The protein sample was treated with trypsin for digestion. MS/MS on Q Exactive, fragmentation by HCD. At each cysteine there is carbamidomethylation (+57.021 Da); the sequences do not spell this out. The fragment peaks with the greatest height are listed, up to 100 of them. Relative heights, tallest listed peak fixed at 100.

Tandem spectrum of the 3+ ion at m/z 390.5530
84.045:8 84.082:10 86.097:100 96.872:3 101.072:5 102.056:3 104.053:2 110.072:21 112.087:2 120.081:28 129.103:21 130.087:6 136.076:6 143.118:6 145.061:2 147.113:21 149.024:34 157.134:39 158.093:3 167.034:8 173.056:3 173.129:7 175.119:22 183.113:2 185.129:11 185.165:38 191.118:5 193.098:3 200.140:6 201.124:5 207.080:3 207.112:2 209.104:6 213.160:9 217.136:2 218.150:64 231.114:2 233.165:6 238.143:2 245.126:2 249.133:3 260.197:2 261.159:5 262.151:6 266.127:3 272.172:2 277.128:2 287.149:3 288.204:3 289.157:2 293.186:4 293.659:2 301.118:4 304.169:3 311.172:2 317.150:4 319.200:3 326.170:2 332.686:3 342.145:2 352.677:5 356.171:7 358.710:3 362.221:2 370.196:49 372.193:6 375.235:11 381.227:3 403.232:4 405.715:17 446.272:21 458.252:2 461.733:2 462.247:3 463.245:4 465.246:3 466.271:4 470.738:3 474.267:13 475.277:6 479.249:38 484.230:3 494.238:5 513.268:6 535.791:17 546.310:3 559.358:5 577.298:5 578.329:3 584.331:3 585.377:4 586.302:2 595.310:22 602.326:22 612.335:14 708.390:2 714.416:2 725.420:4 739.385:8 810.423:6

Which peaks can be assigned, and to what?
immonium E-18 84.05, immonium L/I 86.10, immonium Q 101.07, immonium E 102.06, immonium H 110.07, immonium R-17 112.09, immonium F 120.08, y1-17 158.09, y1 175.12, a2 185.17, int AH 209.10, b2 213.16, int LF-28 233.17, int LF 261.16, int HQ 266.13, int FAH 356.17, y6^2+ 370.20, y3 403.23, y7^2+ 405.72, y8-17^2+ 470.74, y4 474.27, y8^2+ 479.25, int FAHQ 484.23, y9^2+ 535.79, y5 602.33, y6 739.39, y7 810.42

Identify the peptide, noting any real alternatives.
VLFAHQAVER (confident, 99%)

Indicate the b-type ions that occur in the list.
b2.

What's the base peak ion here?
You are looking at immonium L/I at m/z 86.097, which corresponds to the immonium ion of leucine or isoleucine.

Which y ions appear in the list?
y1, y3, y4, y5, y6, y7, y8 and y9.